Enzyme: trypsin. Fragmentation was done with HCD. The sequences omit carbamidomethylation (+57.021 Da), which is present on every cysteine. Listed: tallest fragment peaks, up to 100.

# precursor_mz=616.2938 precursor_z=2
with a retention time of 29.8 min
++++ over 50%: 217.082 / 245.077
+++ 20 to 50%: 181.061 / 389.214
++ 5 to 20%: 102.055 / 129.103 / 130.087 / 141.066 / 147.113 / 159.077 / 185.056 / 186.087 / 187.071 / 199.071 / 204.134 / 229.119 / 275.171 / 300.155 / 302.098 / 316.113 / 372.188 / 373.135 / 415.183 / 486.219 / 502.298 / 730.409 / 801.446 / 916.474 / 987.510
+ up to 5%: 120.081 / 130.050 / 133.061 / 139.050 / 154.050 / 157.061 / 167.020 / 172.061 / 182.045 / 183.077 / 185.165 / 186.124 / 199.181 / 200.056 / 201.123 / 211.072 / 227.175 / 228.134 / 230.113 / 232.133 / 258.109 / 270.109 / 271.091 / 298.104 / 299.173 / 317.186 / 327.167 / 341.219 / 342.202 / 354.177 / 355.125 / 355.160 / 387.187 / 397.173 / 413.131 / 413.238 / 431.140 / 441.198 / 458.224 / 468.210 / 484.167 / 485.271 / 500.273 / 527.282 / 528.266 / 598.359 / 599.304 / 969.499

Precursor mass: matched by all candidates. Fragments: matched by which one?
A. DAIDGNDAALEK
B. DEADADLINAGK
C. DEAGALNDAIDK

Final answer: B, DEADADLINAGK. Matched b and y ions: 4 for A, 12 for B and 6 for C.

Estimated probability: 0.99
Fragment assignments: Imm-E 102.055, y1-H2O 129.103, y1-NH3 130.087, y1 147.113, internal AD-CO 159.077, internal NA 186.087, y2-H2O 186.124, internal AD 187.071, internal LI-CO 199.181, internal DL-CO 201.123, y2 204.134, a2 217.082, internal LI 227.175, internal IN 228.134, internal DL 229.119, b2 245.077, internal ADA 258.109, y3 275.171, b3-H2O 298.104, internal INA 299.173, internal ADL 300.155, internal DAD 302.098, b3 316.113, internal LIN 341.219, internal DLI 342.202, y4-NH3 372.188, internal ADAD 373.135, y4 389.214, b4-H2O 413.131, internal ADLI 413.238, internal DADL 415.183, b4 431.140, b5-H2O 484.167, y5-NH3 485.271, y5 502.298, y6-NH3 598.359, y7 730.409, y8 801.446, y9 916.474, y10-H2O 969.499, y10 987.510